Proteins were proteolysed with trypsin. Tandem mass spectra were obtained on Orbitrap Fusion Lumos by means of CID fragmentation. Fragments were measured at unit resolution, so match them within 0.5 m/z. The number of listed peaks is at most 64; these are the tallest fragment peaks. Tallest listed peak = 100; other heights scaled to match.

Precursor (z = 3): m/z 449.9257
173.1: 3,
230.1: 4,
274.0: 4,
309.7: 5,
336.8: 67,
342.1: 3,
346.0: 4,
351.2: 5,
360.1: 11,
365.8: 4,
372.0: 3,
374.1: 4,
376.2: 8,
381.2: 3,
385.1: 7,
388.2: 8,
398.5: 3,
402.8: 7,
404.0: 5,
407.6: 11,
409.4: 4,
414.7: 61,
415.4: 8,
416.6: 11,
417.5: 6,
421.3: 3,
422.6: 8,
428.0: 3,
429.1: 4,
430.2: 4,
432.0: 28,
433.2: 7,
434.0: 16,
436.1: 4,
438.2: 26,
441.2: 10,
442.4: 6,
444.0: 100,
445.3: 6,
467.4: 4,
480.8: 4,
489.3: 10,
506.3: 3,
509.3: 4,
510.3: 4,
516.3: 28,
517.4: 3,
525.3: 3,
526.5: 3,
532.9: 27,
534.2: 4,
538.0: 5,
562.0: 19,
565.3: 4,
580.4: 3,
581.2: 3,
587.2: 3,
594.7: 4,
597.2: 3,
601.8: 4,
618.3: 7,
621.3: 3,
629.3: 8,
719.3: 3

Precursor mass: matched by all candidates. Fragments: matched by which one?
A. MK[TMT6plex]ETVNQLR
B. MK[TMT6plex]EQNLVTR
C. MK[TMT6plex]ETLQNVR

C - MK[TMT6plex]ETLQNVR. Matching the b and y ions to the spectrum gives 11 for A, 7 for B and 15 for C.

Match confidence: 0.98
Explained peaks: 360.1 b4++ | 388.2 y3+ | 416.6 b5++ | 444.0 parent-H2O+++ | 489.3 b2+ | 516.3 y4+ | 517.4 y4+ iso1 | 618.3 b3+ | 629.3 y5+ | 719.3 b4+